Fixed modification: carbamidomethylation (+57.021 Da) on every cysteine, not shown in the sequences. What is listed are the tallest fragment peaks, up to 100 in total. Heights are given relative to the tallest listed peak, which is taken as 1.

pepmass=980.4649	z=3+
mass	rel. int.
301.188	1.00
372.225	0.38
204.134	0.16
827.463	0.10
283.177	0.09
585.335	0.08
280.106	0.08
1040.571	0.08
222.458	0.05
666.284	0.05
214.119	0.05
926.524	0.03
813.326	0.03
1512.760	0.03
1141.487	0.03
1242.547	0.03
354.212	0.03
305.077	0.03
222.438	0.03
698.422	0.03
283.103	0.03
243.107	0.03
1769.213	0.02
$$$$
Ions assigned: 204.13 -> y2; 214.12 -> VN internal; 243.11 -> QN internal; 280.11 -> b2; 283.18 -> y3-18; 301.19 -> y3; 354.21 -> y4-18; 372.23 -> y4; 585.34 -> y6; 666.28 -> b5; 698.42 -> y7; 813.33 -> b6; 827.46 -> y8; 926.52 -> y9; 1040.57 -> y10; 1141.49 -> b9; 1242.55 -> b10; 1512.76 -> y15
Leading candidate: (fo)-NHKEEM(ox)SQLTGQNSGDVNVEINVAPGK
How sure: 85%
Modifications: formylation on the N-terminus and oxidation on M6
Elemental formula: C120H195N37O47S
Mass error: +0.1 ppm
Explained intensity: 94%
Bond coverage: 14 of 26
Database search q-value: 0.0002
Taxon: Homo sapiens

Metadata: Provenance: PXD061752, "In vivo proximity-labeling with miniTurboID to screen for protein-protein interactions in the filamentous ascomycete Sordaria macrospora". Sample: Sordaria macrospora. Sample details: material: mycelium, biotin affinity-enriched proteins; medium: Biomalt maize medium. Cleaved with trypsin. Instrument | Q Exactive HF. The peak lists were processed by MaxQuant, which moves fragments of known charge to their 1+ m/z.